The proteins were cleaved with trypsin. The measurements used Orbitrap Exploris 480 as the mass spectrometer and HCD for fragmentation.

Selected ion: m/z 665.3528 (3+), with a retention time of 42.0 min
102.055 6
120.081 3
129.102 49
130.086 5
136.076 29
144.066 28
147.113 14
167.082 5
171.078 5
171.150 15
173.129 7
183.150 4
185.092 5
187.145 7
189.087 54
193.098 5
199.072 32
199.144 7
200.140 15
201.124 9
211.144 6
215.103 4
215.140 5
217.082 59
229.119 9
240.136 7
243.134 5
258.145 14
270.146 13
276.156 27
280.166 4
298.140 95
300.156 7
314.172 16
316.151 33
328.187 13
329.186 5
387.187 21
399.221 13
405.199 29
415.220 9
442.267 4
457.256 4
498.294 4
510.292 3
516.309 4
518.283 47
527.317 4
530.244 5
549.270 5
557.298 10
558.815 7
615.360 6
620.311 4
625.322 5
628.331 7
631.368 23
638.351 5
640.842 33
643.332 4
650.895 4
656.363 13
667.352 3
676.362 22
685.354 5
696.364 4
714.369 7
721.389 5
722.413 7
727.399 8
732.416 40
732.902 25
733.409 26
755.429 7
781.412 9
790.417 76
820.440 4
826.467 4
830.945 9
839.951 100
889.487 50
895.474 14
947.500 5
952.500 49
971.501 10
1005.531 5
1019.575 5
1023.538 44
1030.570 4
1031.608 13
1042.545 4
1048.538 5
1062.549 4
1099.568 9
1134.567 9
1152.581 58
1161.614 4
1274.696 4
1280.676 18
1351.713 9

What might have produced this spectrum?
DTVVDLAKEAGYTIIEEK
Confidence: very high, 99%
Also possible: -

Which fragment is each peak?
147.113 [y1 +K]; 276.156 [y2 +E]; 405.199 [y3 +E]; 518.283 [y4 +I]; 631.368 [y5 +I]; 732.416 [y6 +T]; 895.474 [y7 +Y]; 952.500 [y8 +G]; 1023.538 [y9 +A]; 1152.581 [y10 +E]; 1280.676 [y11 +K]; 640.842 [y11^2+]; 1351.713 [y12 +A]; 676.362 [y12^2+]; 732.902 [y13^2+ +L]; 790.417 [y14^2+ +D]; 839.951 [y15^2+ +V]; 889.487 [y16^2+ +V]; 217.082 [b2 +DT]; 316.151 [b3 +V]; 415.220 [b4 +V]; 530.244 [b5 +D]; 643.332 [b6 +L]; 714.369 [b7 +A]; 971.501 [b9 +KE]; 1042.545 [b10 +A]; 1099.568 [b11 +G]; 129.102 [y1-H2O]; 130.086 [y1-NH3]; 258.145 [y2-H2O]; 387.187 [y3-H2O]; 1005.531 [y9-H2O]; 1134.567 [y10-H2O]; 667.352 [y12-H2O^2+]; 781.412 [y14-H2O^2+]; 830.945 [y15-H2O^2+]; 199.072 [b2-H2O]; 298.140 [b3-H2O]; 625.322 [b6-H2O]; 696.364 [b7-H2O]; 189.087 [a2]; 171.150 [int VV-CO]; 173.129 [int TV-CO]; 187.145 [int TI-CO]; 199.144 [int VV]; 200.140 [int AK]; 201.124 [int TV]; 215.103 [int VD]; 215.140 [int TI]; 229.119 [int DL]; 243.134 [int IE]; 300.156 [int DLA]; 314.172 [int VVD]; 328.187 [int VDL]; 442.267 [int LAKE]; 102.055 [imm E]; 136.076 [imm Y]; 733.409 [y13^2+ M+1]

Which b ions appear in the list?
b2, b3, b4, b5, b6, b7, b9, b10 and b11.